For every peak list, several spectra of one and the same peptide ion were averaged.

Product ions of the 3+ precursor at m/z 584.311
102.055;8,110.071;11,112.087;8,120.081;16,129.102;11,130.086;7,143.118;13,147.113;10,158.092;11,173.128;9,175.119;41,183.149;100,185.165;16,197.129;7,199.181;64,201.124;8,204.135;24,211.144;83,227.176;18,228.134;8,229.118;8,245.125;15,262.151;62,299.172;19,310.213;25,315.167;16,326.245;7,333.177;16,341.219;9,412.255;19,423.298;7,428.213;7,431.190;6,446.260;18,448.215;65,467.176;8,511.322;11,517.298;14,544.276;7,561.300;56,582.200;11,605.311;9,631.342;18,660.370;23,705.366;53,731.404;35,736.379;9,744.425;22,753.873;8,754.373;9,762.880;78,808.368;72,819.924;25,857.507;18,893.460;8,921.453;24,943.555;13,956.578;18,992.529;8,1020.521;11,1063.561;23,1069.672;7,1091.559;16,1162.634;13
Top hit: LLDSLEDIVAVLGESR + a sodium ion in place of a proton (+21.982 Da) (site open)
Probability: 99%
Protein match: Ribosomal RNA small subunit methyltransferase I (rsmI, P67087)
Location: 175-190
Organism: Escherichia coli
Peaks accounted for: y1 +R 175.119; y2 +S 262.151; y4 +GE 448.215; y5 +L 561.300; y6 +V 660.370; y7 +A 731.404; y9 +IV 943.555; y11++ +ED[Cation:Na] 605.311; y13++ +SL 705.366; y14++ +D 762.880; b2 +LL 227.176; b7 808.368; b8 +I 921.453; b9 +V 1020.521; b10 +A 1091.559; y1-NH3 158.092; y2-NH3 245.125; y4-NH3 431.190; y5-NH3 544.276; y14-H2O++ 753.873; y14-NH3++ 754.373; a2 199.181; a8 893.460; a9 992.529; a10 1063.561; int SL-CO 173.128; int SL 201.124; int LD 229.118; int AVLG 341.219; int SLED[Cation:Na] 467.176; immonium E 102.055; immonium R-NH3 112.087

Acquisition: Material from Escherichia coli was analysed. Fragmentation mode: HCD.